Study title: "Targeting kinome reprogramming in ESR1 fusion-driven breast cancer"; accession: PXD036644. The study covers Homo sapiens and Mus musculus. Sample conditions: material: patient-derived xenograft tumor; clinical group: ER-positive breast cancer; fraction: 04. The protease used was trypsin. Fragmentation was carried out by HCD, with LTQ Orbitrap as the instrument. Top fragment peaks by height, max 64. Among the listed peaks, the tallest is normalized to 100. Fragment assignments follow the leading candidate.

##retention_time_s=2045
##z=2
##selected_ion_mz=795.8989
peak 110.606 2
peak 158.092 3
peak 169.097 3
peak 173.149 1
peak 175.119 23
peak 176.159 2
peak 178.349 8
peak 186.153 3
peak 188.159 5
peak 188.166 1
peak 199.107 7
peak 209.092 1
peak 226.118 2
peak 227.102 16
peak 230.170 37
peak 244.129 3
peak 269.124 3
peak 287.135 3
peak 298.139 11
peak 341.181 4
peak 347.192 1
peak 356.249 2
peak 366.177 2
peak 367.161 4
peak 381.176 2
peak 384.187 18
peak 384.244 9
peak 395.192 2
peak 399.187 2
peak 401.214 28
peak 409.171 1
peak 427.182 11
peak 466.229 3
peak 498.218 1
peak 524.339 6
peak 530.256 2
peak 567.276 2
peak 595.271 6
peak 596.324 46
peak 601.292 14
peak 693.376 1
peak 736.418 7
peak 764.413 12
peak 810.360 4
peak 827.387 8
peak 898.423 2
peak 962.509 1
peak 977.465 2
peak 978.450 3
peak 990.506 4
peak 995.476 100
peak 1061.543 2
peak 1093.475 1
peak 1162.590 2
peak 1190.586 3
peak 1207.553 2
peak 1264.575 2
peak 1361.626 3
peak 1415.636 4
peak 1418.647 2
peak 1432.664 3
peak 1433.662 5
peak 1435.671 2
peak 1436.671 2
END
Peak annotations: y1 +R at 175.119, y3 +PE at 401.214, y4 +E at 530.256, y5 +A at 601.292, y7 +PE at 827.387, y8 +A at 898.423, y9 +P at 995.476, y11 +PD at 1207.553, y12 +G at 1264.575, b2 +[TMT6plex]-PG at 384.244, b4 +PD at 596.324, b5 +P at 693.376, b6 +A at 764.413, b8 +PE at 990.506, b9 +A at 1061.543, b10 +E at 1190.586, y1-NH3 at 158.092, y2-NH3 at 287.135, y3-NH3 at 384.187, y7-NH3 at 810.360, y9-H2O at 977.465, y9-NH3 at 978.450, y10-NH3 at 1093.475, y11-H2O++ at 595.271, a2 at 356.249, a6 at 736.418, a8 at 962.509, a10 at 1162.590, int(PA) at 169.097, int(PE-CO) at 199.107, int(PE-H2O) at 209.092, int(PE) at 227.102, int(APE) at 298.139, int(GPDP) at 367.161, int(PDPA) at 381.176, int(PAPE) at 395.192, int(PEAE) at 427.182, int(PAPEA) at 466.229, intact tag at 230.170
Ranked matches:
* [TMT6plex]-PGPDPAPEAEPER - 0.99
Modified residues: a TMT 6/10/11-plex tag on the N-terminus; Calculated mass: 1589.7888 Da; Precursor error: -3.5 ppm; Matched intensity: 85%; Species: Homo sapiens; Measured neutral mass: 1589.783 Da